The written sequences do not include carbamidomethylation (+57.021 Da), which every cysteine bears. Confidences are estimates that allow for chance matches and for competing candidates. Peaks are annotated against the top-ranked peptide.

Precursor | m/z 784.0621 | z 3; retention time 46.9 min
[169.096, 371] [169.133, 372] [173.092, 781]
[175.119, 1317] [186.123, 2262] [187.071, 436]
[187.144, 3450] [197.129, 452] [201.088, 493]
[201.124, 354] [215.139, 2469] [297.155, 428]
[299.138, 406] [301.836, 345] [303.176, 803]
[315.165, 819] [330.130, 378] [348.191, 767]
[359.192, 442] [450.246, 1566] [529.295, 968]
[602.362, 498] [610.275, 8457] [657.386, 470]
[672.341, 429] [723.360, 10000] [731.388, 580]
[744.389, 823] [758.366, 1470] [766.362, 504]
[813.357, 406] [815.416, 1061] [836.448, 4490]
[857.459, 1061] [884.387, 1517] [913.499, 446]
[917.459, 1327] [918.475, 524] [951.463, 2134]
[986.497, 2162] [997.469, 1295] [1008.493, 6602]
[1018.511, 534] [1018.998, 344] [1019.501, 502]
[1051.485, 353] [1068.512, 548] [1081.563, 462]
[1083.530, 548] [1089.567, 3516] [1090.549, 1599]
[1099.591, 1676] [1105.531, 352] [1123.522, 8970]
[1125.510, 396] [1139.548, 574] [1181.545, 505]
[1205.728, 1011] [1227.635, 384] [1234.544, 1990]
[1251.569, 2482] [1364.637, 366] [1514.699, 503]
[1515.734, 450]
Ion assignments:
| m/z | ion |
|---|---|
| 175.119 | y1 +R |
| 303.176 | y2 +Q |
| 450.246 | y3 +F |
| 610.275 | y4 +C |
| 723.360 | y5 +I |
| 836.448 | y6 +I |
| 951.463 | y7 +D |
| 1008.493 | y8 +G |
| 1123.522 | y9 +D |
| 1251.569 | y10 +Q |
| 1364.637 | y11 +L |
| 1018.511 | y17^2+ |
| 186.123 | b2 +GK |
| 315.165 | b3 +E |
| 529.295 | b5 +TL |
| 657.386 | b6 +K |
| 857.459 | b8 +AE |
| 986.497 | b9 +E |
| 1099.591 | b10 +L |
| 1227.635 | b11 +Q |
| 1105.531 | y9-18 |
| 1234.544 | y10-17 |
| 169.096 | b2-17 |
| 297.155 | b3-18 |
| 173.092 | internal AE-28 |
| 187.144 | internal TL-28 |
| 197.129 | internal TL-18 |
| 201.088 | internal AE |
| 215.139 | internal TL |
| 330.130 | internal AEE |
| 359.192 | internal KET |
Best match: GKETLKAEELQDGDIICFQR
Chance of being right: 99%
Could also be: none found
Modifications: only the fixed ones
Monoisotopic mass: 2349.1635 Da
Bonds covered: 16 of 19
Measured neutral mass: 2349.164 Da
Order not shown by the fragments: G1-K2, T4-L5, A7-E8
Looks chimeric with: ELGEAALANYTQCK/2 at m/z 784.38, with y6 813.357, y7 884.387, y8 997.469, y9 1068.512, y10 1139.548

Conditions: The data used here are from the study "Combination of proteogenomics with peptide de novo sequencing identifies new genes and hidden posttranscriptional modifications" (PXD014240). The origin of the sample is Sordaria macrospora. Conditions of this sample: strain: R19027 (wild type); genotype: wild type; genome: PRJNA391581; material: mycelium; time: 7 days; medium: BMM liquid medium; method: trypsin digestion, pH 8. Proteolysis was carried out with trypsin.